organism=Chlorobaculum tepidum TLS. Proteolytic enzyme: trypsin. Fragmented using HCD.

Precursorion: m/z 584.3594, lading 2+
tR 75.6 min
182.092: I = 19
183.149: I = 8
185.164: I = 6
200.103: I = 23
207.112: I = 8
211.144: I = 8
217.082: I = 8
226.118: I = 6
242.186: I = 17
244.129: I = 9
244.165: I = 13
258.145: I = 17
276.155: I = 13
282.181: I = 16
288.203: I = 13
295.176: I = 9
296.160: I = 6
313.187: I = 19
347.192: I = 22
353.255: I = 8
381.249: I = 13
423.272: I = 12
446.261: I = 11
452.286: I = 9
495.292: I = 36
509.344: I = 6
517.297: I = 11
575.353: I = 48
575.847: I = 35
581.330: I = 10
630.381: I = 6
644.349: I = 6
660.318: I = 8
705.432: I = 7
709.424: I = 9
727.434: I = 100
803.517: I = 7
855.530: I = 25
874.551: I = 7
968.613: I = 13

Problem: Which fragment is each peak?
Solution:
m/z 276.155: y2 +EK
m/z 347.192: y3 +A
m/z 446.261: y4 +V
m/z 517.297: y5 +A
m/z 630.381: y6 +L
m/z 727.434: y7 +P
m/z 855.530: y8 +K
m/z 968.613: y9 +L
m/z 200.103: b2 +QA
m/z 313.187: b3 +L
m/z 258.145: y2-H2O
m/z 709.424: y7-H2O
m/z 182.092: b2-H2O
m/z 295.176: b3-H2O
m/z 296.160: b3-NH3
m/z 423.272: b4-H2O
m/z 705.432: b7-NH3
m/z 803.517: b8-H2O
m/z 874.551: b9-H2O
m/z 575.353: prec-H2O^2
m/z 575.847: prec-NH3^2
m/z 183.149: PL-CO internal
m/z 211.144: PL internal
m/z 242.186: LK internal
m/z 282.181: PLA internal
m/z 381.249: PLAV internal
m/z 452.286: PLAVA internal
m/z 581.330: PLAVAE internal

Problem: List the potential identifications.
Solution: QALKPLAVAEK
Assignment confidence: 0.99
Close rivals: none